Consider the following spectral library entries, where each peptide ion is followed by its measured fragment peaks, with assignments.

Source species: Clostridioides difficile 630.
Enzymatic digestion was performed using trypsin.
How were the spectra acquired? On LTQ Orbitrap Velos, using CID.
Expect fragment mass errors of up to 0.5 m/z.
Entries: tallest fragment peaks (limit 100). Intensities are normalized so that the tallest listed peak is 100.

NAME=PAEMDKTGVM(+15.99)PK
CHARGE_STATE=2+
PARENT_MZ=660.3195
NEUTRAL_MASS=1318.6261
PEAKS
226.16: 2
244.19: 5 y2
298.18: 6 b3
299.20: 1
327.32: 2
391.25: 4 y3
401.20: 1
429.27: 3 b4
483.39: 2
504.29: 1
507.01: 1
511.62: 2
529.14: 1
535.34: 1
544.32: 14 b5
545.32: 3 b5 M+1
547.40: 5 y5
548.44: 1 y5 M+1
558.54: 1
567.55: 8
576.51: 13 y10++
580.05: 3
584.41: 3
585.24: 1
586.37: 1
596.54: 1
603.55: 3
612.00: 12 y11++
616.97: 3
619.61: 6
627.63: 2
628.60: 100
629.47: 3
630.42: 1
633.50: 1
638.42: 1
641.62: 2
642.62: 8
643.44: 2
648.46: 12 y6
649.42: 3 y6 M+1
650.69: 6
651.53: 17 precursor-H2O++
672.36: 3 b6
673.43: 1 b6 M+1
712.53: 3
713.51: 1
717.43: 2
737.44: 2
773.45: 3 b7
774.53: 1 b7 M+1
776.49: 12 y7
777.53: 5 y7 M+1
808.44: 3
809.46: 2
816.49: 3
827.54: 3
828.55: 1
873.63: 1
874.69: 1
891.57: 8 y8
892.55: 3 y8 M+1
905.50: 1
907.52: 3
908.52: 2
929.55: 8 b9
930.54: 3 b9 M+1
946.53: 2
957.66: 2
958.58: 2
959.62: 1
1012.54: 4
1013.57: 2
1022.60: 7 y9
1023.60: 4 y9 M+1
1043.68: 2
1058.57: 1
1059.67: 1
1075.98: 1
1076.60: 13 b10
1077.61: 11
1078.63: 2
1079.66: 1
1087.72: 3
1088.70: 2
1151.61: 4 y10
1152.69: 2 y10 M+1
Probability correct: 0.99